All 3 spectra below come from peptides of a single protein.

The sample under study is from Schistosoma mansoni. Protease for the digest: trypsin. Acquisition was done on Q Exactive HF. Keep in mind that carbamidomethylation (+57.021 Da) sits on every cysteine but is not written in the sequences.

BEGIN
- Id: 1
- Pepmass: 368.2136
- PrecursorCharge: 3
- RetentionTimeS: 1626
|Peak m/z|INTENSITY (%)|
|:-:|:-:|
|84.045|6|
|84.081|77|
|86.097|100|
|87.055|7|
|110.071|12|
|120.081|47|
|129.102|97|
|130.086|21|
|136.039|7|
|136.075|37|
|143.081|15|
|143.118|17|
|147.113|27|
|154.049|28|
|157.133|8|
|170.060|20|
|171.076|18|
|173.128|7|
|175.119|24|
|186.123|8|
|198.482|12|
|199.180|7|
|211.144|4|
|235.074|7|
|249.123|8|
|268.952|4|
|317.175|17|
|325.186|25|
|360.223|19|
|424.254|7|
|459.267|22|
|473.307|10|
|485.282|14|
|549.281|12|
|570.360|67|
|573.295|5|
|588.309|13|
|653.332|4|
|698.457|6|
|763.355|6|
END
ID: SM[+15.9949]GIKPINVK (prob. 0.99)
Fragment annotation: 147.113 -> y1+ | 360.223 -> y3+ | 473.307 -> y4+ | 570.360 -> y5+ | 698.457 -> y6+ | 235.074 -> b2+ | 129.102 -> y1-H2O+ | 130.086 -> y1-NH3+ | 171.076 -> b2-CH4SO+ | 325.186 -> PIN internal | 424.254 -> PINV internal | 84.081 -> Imm-K-NH3 | 86.097 -> Imm-L/I | 87.055 -> Imm-N

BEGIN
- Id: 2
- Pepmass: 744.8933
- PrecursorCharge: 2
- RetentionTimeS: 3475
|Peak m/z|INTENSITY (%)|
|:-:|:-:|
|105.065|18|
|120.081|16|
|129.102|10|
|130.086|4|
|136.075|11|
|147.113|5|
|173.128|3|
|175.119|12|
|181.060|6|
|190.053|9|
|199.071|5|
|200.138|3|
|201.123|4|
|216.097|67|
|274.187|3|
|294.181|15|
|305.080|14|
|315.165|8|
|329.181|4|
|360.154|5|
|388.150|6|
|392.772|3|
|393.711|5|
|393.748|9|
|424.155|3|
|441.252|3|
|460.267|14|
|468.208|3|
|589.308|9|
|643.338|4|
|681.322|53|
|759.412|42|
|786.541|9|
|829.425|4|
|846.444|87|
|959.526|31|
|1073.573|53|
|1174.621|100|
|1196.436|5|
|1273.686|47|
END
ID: SQVTNLSGIEWVR (prob. 0.99)
Fragment annotation: 175.119 -> y1+ | 274.187 -> y2+ | 460.267 -> y3+ | 589.308 -> y4+ | 759.412 -> y6+ | 846.444 -> y7+ | 959.526 -> y8+ | 1073.573 -> y9+ | 1174.621 -> y10+ | 1273.686 -> y11+ | 216.097 -> b2+ | 315.165 -> b3+ | 643.338 -> b6+ | 829.425 -> y7-NH3+ | 199.071 -> b2-NH3+ | 173.128 -> VT-CO internal | 201.123 -> VT internal | 329.181 -> QVT internal

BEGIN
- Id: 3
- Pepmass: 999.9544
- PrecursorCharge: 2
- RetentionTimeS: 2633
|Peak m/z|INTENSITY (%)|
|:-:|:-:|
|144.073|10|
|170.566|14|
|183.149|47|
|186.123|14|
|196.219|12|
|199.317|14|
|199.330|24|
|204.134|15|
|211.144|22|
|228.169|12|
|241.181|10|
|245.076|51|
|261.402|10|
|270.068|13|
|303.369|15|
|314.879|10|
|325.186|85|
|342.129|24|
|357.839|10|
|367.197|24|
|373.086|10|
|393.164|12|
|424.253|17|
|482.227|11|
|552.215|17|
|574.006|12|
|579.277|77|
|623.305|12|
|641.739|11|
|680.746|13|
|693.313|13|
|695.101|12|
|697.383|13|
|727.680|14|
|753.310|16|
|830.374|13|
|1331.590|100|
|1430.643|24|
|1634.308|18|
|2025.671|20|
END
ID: DEPINVGLSDEHNPDYGK (prob. 0.99)
Fragment annotation: 204.134 -> y2+ | 367.197 -> y3+ | 482.227 -> y4+ | 579.277 -> y5+ | 693.313 -> y6+ | 830.374 -> y7+ | 1331.590 -> y12+ | 1430.643 -> y13+ | 245.076 -> b2+ | 342.129 -> b3+ | 186.123 -> y2-H2O+ | 183.149 -> PI-CO internal | 211.144 -> PI internal | 325.186 -> PIN internal | 424.253 -> PINV internal

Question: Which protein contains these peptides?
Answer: Glycine amidinotransferase (A0A3Q0KNU0).

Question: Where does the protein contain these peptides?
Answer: DEPINVGLSDEHNPDYGK (210-227), SQVTNLSGIEWVR (253-265), SMGIKPINVK (369-378).

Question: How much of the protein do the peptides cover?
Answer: The covered part amounts to 41 of 416 residues (10%).